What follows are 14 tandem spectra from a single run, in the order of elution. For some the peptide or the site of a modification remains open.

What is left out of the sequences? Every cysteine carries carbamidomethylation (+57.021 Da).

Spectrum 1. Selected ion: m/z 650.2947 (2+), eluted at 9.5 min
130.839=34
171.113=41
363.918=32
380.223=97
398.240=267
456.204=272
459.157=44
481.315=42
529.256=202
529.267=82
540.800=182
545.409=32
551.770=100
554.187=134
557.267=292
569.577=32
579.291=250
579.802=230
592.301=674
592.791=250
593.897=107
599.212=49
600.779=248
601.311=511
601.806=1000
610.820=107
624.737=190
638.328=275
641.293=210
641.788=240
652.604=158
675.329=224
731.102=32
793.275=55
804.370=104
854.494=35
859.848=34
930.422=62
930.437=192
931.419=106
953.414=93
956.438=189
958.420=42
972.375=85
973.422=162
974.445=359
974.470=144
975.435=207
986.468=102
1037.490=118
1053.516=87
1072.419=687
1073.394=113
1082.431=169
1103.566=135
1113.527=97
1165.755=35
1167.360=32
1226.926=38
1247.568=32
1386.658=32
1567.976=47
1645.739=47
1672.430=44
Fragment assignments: 675.329: y6 | 804.370: y7 | 1072.419: y9 | 1082.431: b9 | 529.267: y5-NH3 | 974.445: y9-H3PO4 | 551.770: y10-H3PO4++ | 398.240: b4-H3PO4 | 601.311: precursor-H3PO4++ | 641.293: precursor-H2O++ | 641.788: precursor-NH3++
Rank 1: VKTS[Phospho]EEQAEAK
Estimated confidence: 0.55
Alternative assignments: VKT[Phospho]SEEQAEAK 0.45

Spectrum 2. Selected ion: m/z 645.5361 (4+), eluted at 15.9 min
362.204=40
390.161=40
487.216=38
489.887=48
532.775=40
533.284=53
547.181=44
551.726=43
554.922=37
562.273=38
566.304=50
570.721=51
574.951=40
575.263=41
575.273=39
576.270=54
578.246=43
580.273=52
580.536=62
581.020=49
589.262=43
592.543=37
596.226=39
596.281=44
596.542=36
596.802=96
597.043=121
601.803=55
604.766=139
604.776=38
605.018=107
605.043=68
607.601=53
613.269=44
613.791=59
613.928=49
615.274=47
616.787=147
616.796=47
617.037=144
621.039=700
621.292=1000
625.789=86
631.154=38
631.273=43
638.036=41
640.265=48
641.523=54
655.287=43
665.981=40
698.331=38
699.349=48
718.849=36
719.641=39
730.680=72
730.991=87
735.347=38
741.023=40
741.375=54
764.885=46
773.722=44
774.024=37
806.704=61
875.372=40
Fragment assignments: 615.274: y10++ | 655.287: y16+++ | 604.766: y20++++ | 390.161: b3 | 487.216: b4 | 640.265: b10++ | 601.803: y11-H3PO4++ | 631.273: b10-H2O++ | 621.039: precursor-H3PO4++++ | 605.018: y20++++ isotope | 621.292: precursor-H3PO4++++ isotope
Rank 1: YPEPERPS[Phospho]SRAS[Phospho]HSSERPPPR
Estimated confidence: 0.10
Alternative assignments: YPEPERPSS[Phospho]RAS[Phospho]HSSERPPPR 0.10; YPEPERPS[Phospho]SRASHSS[Phospho]ERPPPR 0.10; YPEPERPS[Phospho]SRASHS[Phospho]SERPPPR 0.10

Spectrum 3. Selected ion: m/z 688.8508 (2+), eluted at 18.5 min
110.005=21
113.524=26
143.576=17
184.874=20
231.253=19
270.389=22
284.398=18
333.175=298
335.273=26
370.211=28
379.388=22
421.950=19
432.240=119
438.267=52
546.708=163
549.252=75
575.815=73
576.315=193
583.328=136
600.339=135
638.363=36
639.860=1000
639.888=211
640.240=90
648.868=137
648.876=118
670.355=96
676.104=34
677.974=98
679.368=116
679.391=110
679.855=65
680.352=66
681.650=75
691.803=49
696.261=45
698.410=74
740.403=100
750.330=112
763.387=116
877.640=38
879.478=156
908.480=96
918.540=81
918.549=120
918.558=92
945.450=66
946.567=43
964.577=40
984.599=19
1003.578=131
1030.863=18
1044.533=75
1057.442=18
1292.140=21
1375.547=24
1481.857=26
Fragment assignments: 333.175: y3 | 432.240: y4 | 600.339: y6 | 945.450: b9 | 1044.533: b10 | 740.403: y8-H3PO4 | 908.480: y10-H3PO4 | 583.328: y12-H3PO4++ | 679.391: b7-H3PO4 | 1003.578: b11-H3PO4 | 639.860: precursor-H3PO4++ | 679.855: precursor-H2O++ | 680.352: precursor-H2O++ isotope
Rank 1: LTRPAAS[Phospho]PAVGEK
Estimated confidence: 0.98
Alternative assignments: none in contention
Calculated mass: 1375.6861 Da
Precursor mass error: +0.7 ppm
Residues whose order the peaks leave open: L1-S7, P8-A9, G11-K13

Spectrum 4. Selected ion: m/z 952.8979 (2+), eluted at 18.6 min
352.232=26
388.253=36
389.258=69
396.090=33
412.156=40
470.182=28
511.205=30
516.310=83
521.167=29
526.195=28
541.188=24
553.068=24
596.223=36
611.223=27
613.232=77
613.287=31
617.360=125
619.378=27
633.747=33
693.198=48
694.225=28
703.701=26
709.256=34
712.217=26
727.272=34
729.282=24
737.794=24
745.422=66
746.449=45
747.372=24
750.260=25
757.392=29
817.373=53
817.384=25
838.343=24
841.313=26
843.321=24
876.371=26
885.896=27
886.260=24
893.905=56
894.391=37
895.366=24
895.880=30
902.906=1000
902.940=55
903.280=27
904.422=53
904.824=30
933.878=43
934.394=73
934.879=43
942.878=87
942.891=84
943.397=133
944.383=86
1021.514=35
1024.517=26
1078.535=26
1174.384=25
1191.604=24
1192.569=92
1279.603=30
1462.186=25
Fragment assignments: 388.253: y3 | 729.282: y5-NH3 | 750.260: b10-H2O++ | 944.383: precursor-NH3++
Rank 1: KEY[Phospho]EEIMRDY[Phospho]IQK
Estimated confidence: 0.60
Alternative assignments: none in contention

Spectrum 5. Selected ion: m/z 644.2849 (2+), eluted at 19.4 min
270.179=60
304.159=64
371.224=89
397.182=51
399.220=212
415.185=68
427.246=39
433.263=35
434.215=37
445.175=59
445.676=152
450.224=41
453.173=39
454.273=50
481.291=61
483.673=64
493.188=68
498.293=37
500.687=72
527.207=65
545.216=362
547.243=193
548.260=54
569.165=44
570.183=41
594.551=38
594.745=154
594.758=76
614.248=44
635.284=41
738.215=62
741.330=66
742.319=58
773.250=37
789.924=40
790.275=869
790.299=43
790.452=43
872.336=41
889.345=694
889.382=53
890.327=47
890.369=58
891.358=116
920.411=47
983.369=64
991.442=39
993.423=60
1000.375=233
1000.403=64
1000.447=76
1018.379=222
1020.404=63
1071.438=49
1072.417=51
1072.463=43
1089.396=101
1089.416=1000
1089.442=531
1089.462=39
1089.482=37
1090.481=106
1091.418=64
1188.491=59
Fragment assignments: 304.159: y2 | 547.243: y4 | 790.275: y5 | 889.345: y6 | 445.175: y6++ | 1018.379: y7 | 1089.416: y8 | 545.216: y8++ | 1188.491: y9 | 594.745: y9++ | 270.179: b3 | 399.220: b4 | 498.293: b5 | 741.330: b6 | 415.185: y3-NH3 | 773.250: y5-NH3 | 1000.375: y7-H2O | 500.687: y7-H2O++ | 371.224: a4 | 635.284: precursor-H2O++
Rank 1: VVAEVY[Phospho]DQER
Estimated confidence: 0.99
Alternative assignments: none in contention
Calculated mass: 1286.5544 Da
Precursor mass error: +0.7 ppm
Residues whose order the peaks leave open: D7-Q8, E9-R10

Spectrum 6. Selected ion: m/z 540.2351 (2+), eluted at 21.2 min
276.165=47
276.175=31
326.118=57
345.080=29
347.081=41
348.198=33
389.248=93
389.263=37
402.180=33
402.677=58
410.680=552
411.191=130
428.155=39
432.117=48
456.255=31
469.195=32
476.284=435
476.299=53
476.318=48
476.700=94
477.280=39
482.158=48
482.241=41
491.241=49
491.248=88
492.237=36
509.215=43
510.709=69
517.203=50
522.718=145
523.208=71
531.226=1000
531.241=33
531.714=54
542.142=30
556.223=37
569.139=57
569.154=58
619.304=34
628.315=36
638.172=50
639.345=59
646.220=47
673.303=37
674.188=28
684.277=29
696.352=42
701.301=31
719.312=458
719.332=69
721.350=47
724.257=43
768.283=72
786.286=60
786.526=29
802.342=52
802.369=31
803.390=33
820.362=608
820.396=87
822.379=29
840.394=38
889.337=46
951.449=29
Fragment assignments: 276.165: y2 | 389.248: y3 | 476.284: y4 | 719.312: y5 | 820.362: y6 | 410.680: y6++ | 701.301: y5-H2O | 802.342: y6-H2O | 674.188: b5-NH3 | 786.286: b6-H2O | 491.248: precursor-H3PO4++ | 531.226: precursor-H2O++ | 531.714: precursor-NH3++ | 345.080: int. TY[Phospho] | 432.117: int. TY[Phospho]S
Rank 1: QMTY[Phospho]SLTR
Estimated confidence: 0.99
Alternative assignments: none in contention
Calculated mass: 1078.4518 Da
Precursor mass error: +3.5 ppm
Residues whose order the peaks leave open: Q1-M2, T7-R8

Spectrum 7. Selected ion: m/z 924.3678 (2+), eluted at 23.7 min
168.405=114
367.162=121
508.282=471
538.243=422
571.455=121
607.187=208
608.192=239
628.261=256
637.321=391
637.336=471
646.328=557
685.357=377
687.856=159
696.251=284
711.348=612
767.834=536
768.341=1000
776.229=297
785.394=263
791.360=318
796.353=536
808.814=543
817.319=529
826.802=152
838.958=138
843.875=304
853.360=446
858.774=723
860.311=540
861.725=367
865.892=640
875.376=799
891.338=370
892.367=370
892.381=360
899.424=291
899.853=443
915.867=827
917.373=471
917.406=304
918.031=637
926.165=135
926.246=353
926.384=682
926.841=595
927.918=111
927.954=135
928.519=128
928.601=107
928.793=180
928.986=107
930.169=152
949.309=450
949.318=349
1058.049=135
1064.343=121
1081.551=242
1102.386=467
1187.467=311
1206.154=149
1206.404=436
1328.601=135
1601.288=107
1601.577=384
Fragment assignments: 508.282: y4 | 637.321: y5 | 899.424: y7 | 1328.601: y12 | 607.187: b5 | 949.318: b9 | 1064.343: b10 | 767.834: y14-H3PO4++ | 875.376: precursor-H3PO4++ | 892.367: precursor-CH4SO++ | 915.867: precursor-NH3++
Rank 1: SQHS[Phospho]SGNGNDFEM[Oxidation]ITK
Estimated confidence: 0.70
Alternative assignments: S[Phospho]QHSSGNGNDFEM[Oxidation]ITK 0.15

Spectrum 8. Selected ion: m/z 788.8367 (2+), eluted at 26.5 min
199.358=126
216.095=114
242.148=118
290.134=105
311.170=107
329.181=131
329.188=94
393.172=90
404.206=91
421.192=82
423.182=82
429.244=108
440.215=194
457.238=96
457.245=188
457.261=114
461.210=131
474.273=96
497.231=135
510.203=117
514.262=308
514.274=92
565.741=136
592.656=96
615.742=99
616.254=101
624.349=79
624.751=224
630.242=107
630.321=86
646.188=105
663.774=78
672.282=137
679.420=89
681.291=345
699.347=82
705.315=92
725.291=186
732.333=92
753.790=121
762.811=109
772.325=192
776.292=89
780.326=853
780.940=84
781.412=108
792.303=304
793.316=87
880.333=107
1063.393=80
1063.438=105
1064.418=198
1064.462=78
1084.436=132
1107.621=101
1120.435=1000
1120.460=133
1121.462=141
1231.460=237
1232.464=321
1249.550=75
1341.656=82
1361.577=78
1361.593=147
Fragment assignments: 792.303: y5 | 1120.435: y9 | 624.751: y10++ | 1361.577: y11 | 681.291: y11++ | 216.095: b2 | 329.181: b3 | 457.238: b4 | 514.262: b5 | 1231.460: y10-NH3 | 615.742: y10-H2O++ | 672.282: y11-H2O++ | 311.170: b3-H2O | 440.215: b4-NH3 | 497.231: b5-NH3 | 429.244: a4 | 780.326: precursor-NH3++ | 242.148: int. QL | 646.188: int. SEY[Phospho]W | 1232.464: y10-NH3 isotope
Rank 1: SQLQGPSSSEY[Phospho]WK
Estimated confidence: 0.90
Alternative assignments: none in contention
Calculated mass: 1575.6607 Da
Precursor mass error: -1.1 ppm
Residues whose order the peaks leave open: S1-Q2, P6-S8, S9-K13

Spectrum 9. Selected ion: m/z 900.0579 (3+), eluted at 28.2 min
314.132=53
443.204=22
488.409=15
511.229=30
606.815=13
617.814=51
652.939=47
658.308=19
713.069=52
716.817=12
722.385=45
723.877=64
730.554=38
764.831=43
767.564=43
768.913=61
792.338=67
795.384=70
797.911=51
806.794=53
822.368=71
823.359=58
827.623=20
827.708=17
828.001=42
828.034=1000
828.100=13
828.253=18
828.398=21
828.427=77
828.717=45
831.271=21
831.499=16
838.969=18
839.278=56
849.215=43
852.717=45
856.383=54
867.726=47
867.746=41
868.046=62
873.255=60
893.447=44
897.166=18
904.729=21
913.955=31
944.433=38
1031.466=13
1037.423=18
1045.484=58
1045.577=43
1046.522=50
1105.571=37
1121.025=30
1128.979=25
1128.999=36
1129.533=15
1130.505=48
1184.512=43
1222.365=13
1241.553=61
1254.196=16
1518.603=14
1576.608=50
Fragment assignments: 1184.512: y10 | 1128.999: y20++ | 1241.553: y22++ | 828.034: y22+++ | 314.132: b3 | 856.383: b8 | 792.338: y14-NH3++
Rank 1: SEPQSPTEELSEAETES[Phospho]KPQTEGK
Estimated confidence: 0.35
Alternative assignments: SEPQSPTEELSEAETESKPQT[Phospho]EGK 0.10; SEPQS[Phospho]PTEELSEAETESKPQTEGK 0.05; SEPQSPTEELSEAET[Phospho]ESKPQTEGK 0.05

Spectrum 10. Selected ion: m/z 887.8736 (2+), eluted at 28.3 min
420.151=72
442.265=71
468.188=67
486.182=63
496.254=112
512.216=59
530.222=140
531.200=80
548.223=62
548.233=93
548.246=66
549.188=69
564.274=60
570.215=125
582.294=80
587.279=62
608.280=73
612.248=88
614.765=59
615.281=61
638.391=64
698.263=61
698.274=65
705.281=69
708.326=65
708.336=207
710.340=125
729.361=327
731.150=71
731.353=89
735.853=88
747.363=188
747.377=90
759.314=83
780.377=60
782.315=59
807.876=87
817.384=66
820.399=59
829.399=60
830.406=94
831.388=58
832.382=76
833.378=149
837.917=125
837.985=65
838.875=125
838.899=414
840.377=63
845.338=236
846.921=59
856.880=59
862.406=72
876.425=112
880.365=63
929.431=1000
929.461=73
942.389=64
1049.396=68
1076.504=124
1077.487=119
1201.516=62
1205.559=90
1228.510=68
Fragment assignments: 496.254: y3 | 708.336: y5 | 876.425: y7 | 548.233: b6 | 530.222: b6-H2O | 531.200: b6-NH3 | 1049.396: b11-H2O | 838.875: precursor-H3PO4++
Rank 1: ATSSSNPSS[Phospho]PAPDWYK
Estimated confidence: 0.65
Alternative assignments: ATSSSNPS[Phospho]SPAPDWYK 0.15

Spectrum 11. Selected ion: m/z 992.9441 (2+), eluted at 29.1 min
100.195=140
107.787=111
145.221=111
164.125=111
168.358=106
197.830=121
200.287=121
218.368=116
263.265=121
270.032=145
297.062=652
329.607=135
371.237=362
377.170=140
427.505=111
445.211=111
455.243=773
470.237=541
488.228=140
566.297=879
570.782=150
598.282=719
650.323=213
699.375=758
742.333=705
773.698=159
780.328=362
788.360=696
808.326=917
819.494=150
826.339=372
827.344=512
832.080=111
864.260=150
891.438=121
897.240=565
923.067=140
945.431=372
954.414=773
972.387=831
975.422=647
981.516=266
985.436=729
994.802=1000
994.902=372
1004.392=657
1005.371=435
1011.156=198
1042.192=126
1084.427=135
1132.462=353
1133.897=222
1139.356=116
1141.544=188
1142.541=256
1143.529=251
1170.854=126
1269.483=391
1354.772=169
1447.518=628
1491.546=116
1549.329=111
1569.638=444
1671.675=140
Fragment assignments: 699.375: y6 | 981.516: y9 | 1141.544: y10 | 1004.392: b8 | 1569.638: y13-NH3 | 826.339: b7-H2O | 1269.483: b11-NH3 | 1142.541: y10 isotope
Rank 1: GEVITTY[Phospho]CPANNEPIAR
Estimated confidence: 0.50
Alternative assignments: GEVIT[Phospho]TYCPANNEPIAR 0.10

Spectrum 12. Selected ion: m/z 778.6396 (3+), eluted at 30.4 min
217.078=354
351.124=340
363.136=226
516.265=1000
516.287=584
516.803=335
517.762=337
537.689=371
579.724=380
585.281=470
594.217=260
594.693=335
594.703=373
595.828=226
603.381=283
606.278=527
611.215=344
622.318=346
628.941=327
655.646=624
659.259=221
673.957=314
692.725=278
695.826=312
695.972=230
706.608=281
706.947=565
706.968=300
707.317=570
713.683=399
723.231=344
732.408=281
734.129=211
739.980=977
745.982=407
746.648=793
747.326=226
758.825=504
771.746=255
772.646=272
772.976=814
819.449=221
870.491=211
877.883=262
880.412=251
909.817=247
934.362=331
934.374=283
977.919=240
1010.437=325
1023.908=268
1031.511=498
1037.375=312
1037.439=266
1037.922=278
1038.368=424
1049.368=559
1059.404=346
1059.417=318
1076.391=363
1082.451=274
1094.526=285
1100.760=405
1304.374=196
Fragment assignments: 603.381: y5 | 732.408: y6 | 819.449: y7 | 1031.511: y9 | 516.265: y9++ | 934.374: y16++ | 1059.417: y18++ | 217.078: b2 | 1049.368: b9 | 1010.437: y18-H3PO4++ | 745.982: precursor-H3PO4+++ | 772.646: precursor-H2O+++ | 772.976: precursor-NH3+++
Rank 1: DTYSDRS[Phospho]GSSS[Phospho]PDSEITELK
Estimated confidence: 0.25
Alternative assignments: DTY[Phospho]SDRSGSSS[Phospho]PDSEITELK 0.20; DTYSDRSGS[Phospho]SS[Phospho]PDSEITELK 0.10; DTYS[Phospho]DRSGSSS[Phospho]PDSEITELK 0.10

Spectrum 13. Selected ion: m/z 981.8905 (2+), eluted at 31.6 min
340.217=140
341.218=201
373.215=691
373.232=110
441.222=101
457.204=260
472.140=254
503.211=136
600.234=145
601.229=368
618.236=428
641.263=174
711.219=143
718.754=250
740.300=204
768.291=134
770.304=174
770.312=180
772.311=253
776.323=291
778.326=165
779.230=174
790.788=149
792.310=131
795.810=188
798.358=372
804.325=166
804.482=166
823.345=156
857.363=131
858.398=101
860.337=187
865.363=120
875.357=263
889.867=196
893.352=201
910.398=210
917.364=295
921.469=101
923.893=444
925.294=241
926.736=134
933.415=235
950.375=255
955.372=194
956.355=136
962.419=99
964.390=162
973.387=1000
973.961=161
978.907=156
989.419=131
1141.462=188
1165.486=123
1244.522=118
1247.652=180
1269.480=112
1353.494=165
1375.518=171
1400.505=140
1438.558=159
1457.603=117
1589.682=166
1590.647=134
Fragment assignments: 373.215: y3 | 641.263: y5 | 770.304: y6 | 956.355: y8 | 917.364: y16++ | 503.211: b4 | 618.236: b5 | 893.352: b8 | 858.398: y8-H3PO4 | 600.234: b5-H2O | 804.325: b7-H2O | 875.357: b8-H2O | 865.363: a8
Rank 1: EPFEDGFANGEEST[Phospho]PTR
Estimated confidence: 0.75
Alternative assignments: EPFEDGFANGEES[Phospho]TPTR 0.20

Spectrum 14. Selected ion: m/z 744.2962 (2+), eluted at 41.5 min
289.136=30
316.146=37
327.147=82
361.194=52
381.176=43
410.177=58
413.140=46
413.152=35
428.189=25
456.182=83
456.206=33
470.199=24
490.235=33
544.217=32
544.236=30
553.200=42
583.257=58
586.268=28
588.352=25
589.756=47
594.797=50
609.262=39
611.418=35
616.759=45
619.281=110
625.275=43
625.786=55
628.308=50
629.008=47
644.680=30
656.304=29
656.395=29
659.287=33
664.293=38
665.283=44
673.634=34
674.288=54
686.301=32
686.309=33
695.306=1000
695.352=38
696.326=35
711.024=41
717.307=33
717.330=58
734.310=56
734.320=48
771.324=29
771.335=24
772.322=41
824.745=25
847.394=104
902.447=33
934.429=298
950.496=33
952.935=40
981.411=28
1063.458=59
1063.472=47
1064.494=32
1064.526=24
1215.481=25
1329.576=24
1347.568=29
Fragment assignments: 361.194: y2 | 490.235: y3 | 619.281: y4 | 734.310: y5 | 847.394: y6 | 934.429: y7 | 1063.472: y8 | 625.275: y9++ | 616.759: y9-NH3++ | 327.147: b3-H3PO4 | 456.182: b4-H3PO4 | 656.304: b6-H3PO4 | 771.335: b7-H3PO4 | 1215.481: b10-H3PO4 | 695.306: precursor-H3PO4++
Rank 1: AS[Phospho]WESLDEEWR
Estimated confidence: 0.99
Alternative assignments: none in contention
Calculated mass: 1486.5766 Da
Precursor mass error: +0.8 ppm
Residues whose order the peaks leave open: A1-S2, W10-R11

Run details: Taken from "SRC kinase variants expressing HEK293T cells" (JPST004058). The sample analysed here came from Homo sapiens. HEK293T cells expressing GFP-fused SRC kinase domain variants were compared with GFP-only control cells. Phosphopeptides were enriched and analysed by phosphoproteomics to study the effects of the variants. Sample conditions: strain: HEK293T; material: cell lysate; extract: TiO2 phosphopeptide enrichment. Protease for the digest: trypsin.